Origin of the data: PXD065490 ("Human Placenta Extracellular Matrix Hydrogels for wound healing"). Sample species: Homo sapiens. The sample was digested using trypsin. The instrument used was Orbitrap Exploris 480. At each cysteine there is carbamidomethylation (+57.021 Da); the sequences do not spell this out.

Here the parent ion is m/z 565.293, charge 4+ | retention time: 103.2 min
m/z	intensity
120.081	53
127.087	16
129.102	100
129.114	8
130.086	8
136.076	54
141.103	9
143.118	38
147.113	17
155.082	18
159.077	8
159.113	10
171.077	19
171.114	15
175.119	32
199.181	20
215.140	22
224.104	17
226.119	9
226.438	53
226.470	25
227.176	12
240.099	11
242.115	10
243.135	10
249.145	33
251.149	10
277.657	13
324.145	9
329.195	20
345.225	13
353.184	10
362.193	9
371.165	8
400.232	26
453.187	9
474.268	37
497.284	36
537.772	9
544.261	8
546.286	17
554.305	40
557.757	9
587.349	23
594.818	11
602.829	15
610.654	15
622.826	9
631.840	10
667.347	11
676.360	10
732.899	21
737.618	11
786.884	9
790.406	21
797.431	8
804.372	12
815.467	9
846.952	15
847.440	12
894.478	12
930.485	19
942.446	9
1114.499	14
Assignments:
- imm F, 120.081
- imm R, 129.114
- y1, 175.119
- a2, 215.140
- b2, 243.135
- y3, 345.225
- int EWH, 453.187
- y4, 474.268
- y5, 587.349
- y16+++, 610.654
- y13++, 732.899
- b13++, 786.884
- y14++, 790.406
- y7, 815.467
- y15++, 846.952
- y8, 930.485
First choice: IEWHLN[Deamidated]AFSTKDEVIEAVR, probability 98%
Mods: deamidation on N6; Matched intensity: 27%; Cleavages seen: 12 of 18; Source protein: Collagen alpha-1(XIV) chain (COL14A1, Q05707); Position in protein: 208-226; Measured neutral mass: 2257.143 Da; Residues whose order the peaks leave open: I1-E2, A7-K11, A17-V18